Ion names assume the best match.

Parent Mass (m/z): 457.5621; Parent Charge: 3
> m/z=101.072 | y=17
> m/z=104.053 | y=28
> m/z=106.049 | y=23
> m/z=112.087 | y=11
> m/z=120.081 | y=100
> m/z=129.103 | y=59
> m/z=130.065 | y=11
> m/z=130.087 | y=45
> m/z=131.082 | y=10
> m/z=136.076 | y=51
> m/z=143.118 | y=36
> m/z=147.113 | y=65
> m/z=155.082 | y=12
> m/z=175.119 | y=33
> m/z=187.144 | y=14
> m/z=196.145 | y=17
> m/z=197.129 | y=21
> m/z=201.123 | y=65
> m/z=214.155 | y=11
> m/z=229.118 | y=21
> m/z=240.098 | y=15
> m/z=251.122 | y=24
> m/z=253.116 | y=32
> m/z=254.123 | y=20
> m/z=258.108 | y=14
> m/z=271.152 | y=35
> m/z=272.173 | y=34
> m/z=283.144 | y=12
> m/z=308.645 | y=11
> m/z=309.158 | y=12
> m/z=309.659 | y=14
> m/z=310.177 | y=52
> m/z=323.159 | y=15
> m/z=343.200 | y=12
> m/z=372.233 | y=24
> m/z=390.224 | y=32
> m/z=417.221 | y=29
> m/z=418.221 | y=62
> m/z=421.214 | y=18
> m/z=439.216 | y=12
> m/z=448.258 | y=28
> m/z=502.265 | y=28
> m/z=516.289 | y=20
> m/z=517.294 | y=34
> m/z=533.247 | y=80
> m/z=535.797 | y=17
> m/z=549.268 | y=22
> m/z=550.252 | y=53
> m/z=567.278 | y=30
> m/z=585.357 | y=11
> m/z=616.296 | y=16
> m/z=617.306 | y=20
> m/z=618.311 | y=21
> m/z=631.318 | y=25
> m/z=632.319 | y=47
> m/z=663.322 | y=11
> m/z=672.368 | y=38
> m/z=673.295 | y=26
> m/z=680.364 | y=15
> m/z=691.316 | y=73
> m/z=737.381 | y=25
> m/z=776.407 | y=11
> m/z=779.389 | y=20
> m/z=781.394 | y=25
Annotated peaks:
ion	m/z
imm(Q)	101.07
imm(R-NH3)	112.09
imm(F)	120.08
y1-H2O	129.10
y1-NH3	130.09
imm(Y)	136.08
y1	147.11
internal QE-H2O	240.10
b2-NH3	254.12
internal QE	258.11
b2	271.15
b5-H2O 2+	308.65
y2	310.18
a3	390.22
b3	418.22
y3	439.22
b4	533.25
y4-H2O	549.27
y4-NH3	550.25
y4	567.28
a6	663.32
y5	680.36
b6	691.32
y6	737.38
Plausible peptides:
1. RNFDTGLQEYK 0.99
PTMs: none
Elemental formula: C60H91N17O20
Calculated monoisotopic mass: 1369.6626 Da
Share of listed intensity explained: 50%
Protein: Occludin (OCLN, Q16625)
Protein positions: 434-444
Species: Homo sapiens
Observed mass: 1369.664 Da

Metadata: The biological material was derived from Homo sapiens. Sample conditions: material: cell line; strain: OVCA433. Peptides were produced with trypsin as the protease. How were the ions fragmented? By HCD.